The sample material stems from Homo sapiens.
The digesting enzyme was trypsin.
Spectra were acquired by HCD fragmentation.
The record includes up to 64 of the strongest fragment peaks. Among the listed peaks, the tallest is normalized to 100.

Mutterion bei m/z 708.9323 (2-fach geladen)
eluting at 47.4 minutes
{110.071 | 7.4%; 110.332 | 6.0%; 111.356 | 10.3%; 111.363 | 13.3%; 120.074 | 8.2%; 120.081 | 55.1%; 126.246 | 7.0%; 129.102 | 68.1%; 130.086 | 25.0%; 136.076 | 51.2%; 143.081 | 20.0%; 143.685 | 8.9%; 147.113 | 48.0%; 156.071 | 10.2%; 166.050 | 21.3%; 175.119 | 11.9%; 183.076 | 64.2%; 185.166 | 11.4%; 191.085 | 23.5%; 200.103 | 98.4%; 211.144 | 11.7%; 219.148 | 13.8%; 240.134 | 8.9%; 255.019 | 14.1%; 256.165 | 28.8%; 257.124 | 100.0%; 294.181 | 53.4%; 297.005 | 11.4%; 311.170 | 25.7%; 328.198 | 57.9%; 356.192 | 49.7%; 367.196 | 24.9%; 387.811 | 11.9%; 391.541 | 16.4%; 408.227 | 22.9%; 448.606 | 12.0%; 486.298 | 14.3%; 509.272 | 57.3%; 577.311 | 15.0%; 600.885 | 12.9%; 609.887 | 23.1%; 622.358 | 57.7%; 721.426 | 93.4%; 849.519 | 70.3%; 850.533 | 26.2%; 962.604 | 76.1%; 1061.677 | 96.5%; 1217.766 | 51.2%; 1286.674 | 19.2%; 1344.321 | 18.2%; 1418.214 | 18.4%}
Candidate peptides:
1. AQGVVLKVLTNFK | 99%
Modified residues: none
Elemental formula: C66H113N17O17
Mass error: +0.0 ppm
Matched intensity: 70%
Bond coverage: 11 of 12
Order not shown by the fragments: A1-Q2
Fragment annotation: 120.081 imm(F) | 129.102 y1-H2O+ | 130.086 y1-NH3+ | 147.113 y1+ | 183.076 b2-NH3+ | 200.103 b2+ | 256.165 int(GVV) | 257.124 b3+ | 294.181 y2+ | 328.198 a4+ | 356.192 b4+ | 408.227 y3+ | 509.272 y4+ | 622.358 y5+ | 721.426 y6+ | 849.519 y7+ | 962.604 y8+ | 1061.677 y9+ | 1217.766 y11+